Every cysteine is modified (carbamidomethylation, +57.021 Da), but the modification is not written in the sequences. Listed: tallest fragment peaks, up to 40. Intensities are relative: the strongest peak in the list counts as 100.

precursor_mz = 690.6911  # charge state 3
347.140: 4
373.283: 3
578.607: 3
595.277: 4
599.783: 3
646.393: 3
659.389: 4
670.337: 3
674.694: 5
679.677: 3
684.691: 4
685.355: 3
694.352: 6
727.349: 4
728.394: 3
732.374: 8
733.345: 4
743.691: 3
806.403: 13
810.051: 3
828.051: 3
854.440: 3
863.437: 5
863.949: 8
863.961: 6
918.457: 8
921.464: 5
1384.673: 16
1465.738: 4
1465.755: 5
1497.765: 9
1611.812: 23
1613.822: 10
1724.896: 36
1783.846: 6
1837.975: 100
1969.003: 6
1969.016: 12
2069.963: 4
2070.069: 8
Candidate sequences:
- TMLLNIHSLEWDEDLLK	0.99
Modifications: none
Elemental formula: C93H148N22O29S
Calculated monoisotopic mass: 2069.0503 Da
Precursor neutral mass: 2069.051 Da
Residues whose order the peaks leave open: H7-E10, E13-D14, L15-K17
Explained peaks: 373.28: y3; 684.69: prec-H2O+++; 727.35: b12++; 732.37: y6; 806.40: y13++; 854.44: y14-NH3++; 918.46: y7; 1384.67: y11; 1497.77: y12; 1611.81: y13; 1724.90: y14; 1837.98: y15; 1969.02: y16; 2070.07: prec

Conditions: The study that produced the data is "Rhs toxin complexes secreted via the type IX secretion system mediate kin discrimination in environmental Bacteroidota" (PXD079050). Species: Chryseobacterium nematophagum. Recorded for this sample: material: culture supernatant (secreted proteins); time: overnight culture; extract: TCA precipitation. The protease here was trypsin. Instrument for these spectra: timsTOF HT.